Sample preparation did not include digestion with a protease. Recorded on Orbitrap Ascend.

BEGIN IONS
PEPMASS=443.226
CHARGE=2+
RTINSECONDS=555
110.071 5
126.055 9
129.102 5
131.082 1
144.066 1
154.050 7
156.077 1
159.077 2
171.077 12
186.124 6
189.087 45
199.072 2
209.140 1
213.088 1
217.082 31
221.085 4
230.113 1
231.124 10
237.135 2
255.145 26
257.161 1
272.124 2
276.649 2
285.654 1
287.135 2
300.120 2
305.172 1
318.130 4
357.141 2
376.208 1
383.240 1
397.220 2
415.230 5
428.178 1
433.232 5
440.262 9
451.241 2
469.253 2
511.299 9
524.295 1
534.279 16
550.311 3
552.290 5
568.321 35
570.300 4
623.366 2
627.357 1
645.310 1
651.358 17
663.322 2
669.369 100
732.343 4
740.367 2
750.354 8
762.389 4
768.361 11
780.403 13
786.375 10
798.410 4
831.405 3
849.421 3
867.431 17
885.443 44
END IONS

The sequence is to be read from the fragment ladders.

The precursor ion (m/z 443.226, charge 2+) has a neutral mass of 884.437 Da.

y series (read from the C-terminus; start 19.018, water plus a proton):
y2 255.145: +236.127 = a gap that fits H + V (order open)
y3 383.240: +128.095 = K
y4 440.262: +57.022 = G
y5 511.299: +71.037 = A
y6 568.321: +57.022 = G
y7 669.369: +101.048 = T
y8 798.410: +129.041 = E
MH+ exceeds the last y ion by 87.03, corresponding to S

Reading from the N-terminal end, the b series starts at a proton (1.007):
b2 217.082: +216.075 = a gap that fits C + L/I, or D + T, or E + S (order open)
b3 318.130: +101.048 = T
b? 768.361: +450.231 = an unresolved gap
Interval from the last b ion to the full peptide (MH+ less H2O): 99.07 = V

Across the two ladders, b 768.361 to the complement of y 255.145: 137.05 = H

Assigned peptide SETGAGKHV, theoretical mass 884.435 Da.

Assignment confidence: very high, 99%
Assigned peaks: 110.071 = imm H, 131.082 = int. TG-CO, 159.077 = int. TG, 186.124 = int. GK, 189.087 = a2, 199.072 = b2-H2O, 217.082 = b2, 230.113 = int. TGA, 237.135 = y2-H2O, 255.145 = y2, 257.161 = int. AGK, 287.135 = int. TGAG, 300.120 = b3-H2O, 318.130 = b3, 357.141 = b4-H2O, 383.240 = y3, 428.178 = b5-H2O, 440.262 = y4, 511.299 = y5, 568.321 = y6, 651.358 = y7-H2O, 669.369 = y7, 740.367 = a8, 750.354 = b8-H2O, 768.361 = b8, 780.403 = y8-H2O, 798.410 = y8, 885.443 = prec